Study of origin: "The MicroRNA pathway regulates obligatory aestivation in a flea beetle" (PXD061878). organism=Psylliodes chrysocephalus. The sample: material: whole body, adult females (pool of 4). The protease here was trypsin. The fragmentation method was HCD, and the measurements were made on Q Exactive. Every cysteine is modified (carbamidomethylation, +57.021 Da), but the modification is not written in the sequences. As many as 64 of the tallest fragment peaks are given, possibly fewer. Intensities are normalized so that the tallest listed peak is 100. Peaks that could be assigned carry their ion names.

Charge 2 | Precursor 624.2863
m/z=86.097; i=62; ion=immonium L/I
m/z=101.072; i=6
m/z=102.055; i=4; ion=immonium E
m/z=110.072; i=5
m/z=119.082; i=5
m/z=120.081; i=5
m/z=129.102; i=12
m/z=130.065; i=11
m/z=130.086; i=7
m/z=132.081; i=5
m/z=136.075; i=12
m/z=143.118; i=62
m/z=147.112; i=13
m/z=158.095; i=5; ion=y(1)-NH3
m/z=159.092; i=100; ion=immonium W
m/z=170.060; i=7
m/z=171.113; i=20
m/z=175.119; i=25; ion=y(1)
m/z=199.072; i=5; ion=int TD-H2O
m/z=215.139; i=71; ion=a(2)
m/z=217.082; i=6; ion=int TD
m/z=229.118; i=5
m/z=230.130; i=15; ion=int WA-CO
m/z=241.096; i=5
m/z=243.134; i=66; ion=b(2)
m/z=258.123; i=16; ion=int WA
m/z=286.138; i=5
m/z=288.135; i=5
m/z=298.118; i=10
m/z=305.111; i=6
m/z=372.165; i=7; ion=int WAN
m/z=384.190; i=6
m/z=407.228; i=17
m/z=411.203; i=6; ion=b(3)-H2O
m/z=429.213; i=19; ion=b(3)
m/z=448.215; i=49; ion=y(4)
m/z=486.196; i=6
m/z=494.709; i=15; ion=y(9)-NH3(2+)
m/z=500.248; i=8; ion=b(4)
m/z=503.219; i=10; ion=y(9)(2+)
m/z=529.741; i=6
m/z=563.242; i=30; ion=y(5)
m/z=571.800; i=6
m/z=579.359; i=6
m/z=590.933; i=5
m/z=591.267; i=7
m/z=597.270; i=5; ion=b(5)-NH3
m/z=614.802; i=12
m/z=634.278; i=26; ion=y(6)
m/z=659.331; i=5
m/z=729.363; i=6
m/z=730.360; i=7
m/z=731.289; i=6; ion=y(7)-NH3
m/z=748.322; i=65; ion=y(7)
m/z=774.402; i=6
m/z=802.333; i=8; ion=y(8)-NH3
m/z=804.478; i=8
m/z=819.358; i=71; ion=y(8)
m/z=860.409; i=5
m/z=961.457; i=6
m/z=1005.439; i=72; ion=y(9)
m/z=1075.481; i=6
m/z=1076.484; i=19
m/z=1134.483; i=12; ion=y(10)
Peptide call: IEWANADGTDR
Est. probability: 99%
Mods: none
Elemental formula: C52H78N16O20
Precursor error: +0.2 ppm
Explained intensity: 70%
Bonds covered: 8 of 10
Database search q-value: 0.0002
Source protein: Nidogen (PSYICH_LOCUS5710, A0A9P0GBN4)
Residues: 1176-1186
Protein's organism: Psylliodes chrysocephalus
Order taken from the database: G8-D10